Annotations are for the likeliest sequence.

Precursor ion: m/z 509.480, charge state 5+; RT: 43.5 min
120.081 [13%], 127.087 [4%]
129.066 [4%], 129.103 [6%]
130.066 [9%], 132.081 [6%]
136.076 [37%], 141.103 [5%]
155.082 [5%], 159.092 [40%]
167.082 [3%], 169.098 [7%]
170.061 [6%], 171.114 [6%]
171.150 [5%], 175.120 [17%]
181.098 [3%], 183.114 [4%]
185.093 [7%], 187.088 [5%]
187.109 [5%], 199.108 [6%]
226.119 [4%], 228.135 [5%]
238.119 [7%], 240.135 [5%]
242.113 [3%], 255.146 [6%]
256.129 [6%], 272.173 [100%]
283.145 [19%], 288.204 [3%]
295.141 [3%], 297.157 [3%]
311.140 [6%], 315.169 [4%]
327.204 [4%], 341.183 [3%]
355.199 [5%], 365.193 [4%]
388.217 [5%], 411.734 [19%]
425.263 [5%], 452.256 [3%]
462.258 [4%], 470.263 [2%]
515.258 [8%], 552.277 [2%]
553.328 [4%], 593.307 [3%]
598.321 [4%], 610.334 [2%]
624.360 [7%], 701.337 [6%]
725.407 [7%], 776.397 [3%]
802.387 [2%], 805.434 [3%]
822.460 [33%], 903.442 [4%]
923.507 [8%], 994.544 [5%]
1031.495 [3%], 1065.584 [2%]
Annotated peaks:
y1	175.120
y2	288.204
y3	425.263
y4	553.328
y5	624.360
y6	725.407
y7	822.460
y7^2	411.734
y8	923.507
y8^2	462.258
y9	994.544
y10	1065.584
y11^3	388.217
y12^2	610.334
b2	129.066
b3	228.135
b4	315.169
y7-NH3	805.434
b4-H2O	297.157
b7-H2O	552.277
int. GPA	226.119
int. PGT-H2O	238.119
int. PAA	240.135
int. SPG	242.113
int. PGT	256.129
int. VSPG	341.183
int. AVSP	355.199
int. PGTLT	470.263
Potential peptides:
1. GAVSPGTLTPTGVVSGPAATPTAQHLR 99%
Formula: C110H183N33O36 | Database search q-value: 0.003 | Taxon: Homo sapiens | Order not fixed by the main ion series: G1-A2, P5-S15

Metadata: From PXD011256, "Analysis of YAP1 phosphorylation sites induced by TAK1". Species sampled: Homo sapiens. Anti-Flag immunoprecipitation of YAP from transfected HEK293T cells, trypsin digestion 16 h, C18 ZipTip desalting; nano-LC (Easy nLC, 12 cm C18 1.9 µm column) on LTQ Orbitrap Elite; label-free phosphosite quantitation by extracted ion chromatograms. Sample details: strain: HEK293T; material: cells; genotype: Flag-YAP with HA-TAK1 kinase-dead overexpression; extract: anti-Flag immunoprecipitate (YAP). Digestion: trypsin. Recorded with HCD fragmentation (instrument: LTQ Orbitrap Elite).